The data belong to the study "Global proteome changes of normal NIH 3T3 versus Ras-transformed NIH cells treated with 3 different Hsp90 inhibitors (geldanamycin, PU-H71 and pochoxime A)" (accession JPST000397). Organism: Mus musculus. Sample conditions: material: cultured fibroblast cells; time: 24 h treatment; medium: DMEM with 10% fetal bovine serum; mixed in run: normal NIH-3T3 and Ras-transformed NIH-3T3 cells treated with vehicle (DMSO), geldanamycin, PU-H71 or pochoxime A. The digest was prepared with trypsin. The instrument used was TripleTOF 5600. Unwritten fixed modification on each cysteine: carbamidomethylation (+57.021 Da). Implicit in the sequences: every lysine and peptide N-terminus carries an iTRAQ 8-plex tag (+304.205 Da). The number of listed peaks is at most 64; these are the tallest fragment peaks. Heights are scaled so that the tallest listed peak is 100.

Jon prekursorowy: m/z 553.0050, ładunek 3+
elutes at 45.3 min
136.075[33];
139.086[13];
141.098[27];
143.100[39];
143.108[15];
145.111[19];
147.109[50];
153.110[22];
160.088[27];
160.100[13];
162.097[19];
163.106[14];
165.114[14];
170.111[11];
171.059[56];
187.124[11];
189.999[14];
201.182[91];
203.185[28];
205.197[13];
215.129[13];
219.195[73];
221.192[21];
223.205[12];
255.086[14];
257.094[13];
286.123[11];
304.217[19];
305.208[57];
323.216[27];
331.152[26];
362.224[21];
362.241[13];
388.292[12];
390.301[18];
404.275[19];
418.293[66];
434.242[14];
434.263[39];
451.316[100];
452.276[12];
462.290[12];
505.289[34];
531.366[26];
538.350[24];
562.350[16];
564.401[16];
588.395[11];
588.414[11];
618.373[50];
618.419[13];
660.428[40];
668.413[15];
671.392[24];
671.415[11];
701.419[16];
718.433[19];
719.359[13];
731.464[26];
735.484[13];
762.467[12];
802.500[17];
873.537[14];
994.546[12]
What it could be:
#1 EALLAALGYK: 99%
Bond coverage: 8 of 9
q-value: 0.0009
Taxon: Mus musculus
Residues whose order the peaks leave open: G8-Y9
Peak assignments: immonium Y 136.075 | b1 434.263 | y1 451.316 | b2 505.289 | b3 618.373 | y3 671.392 | b4 731.464 | b5 802.500 | b6 873.537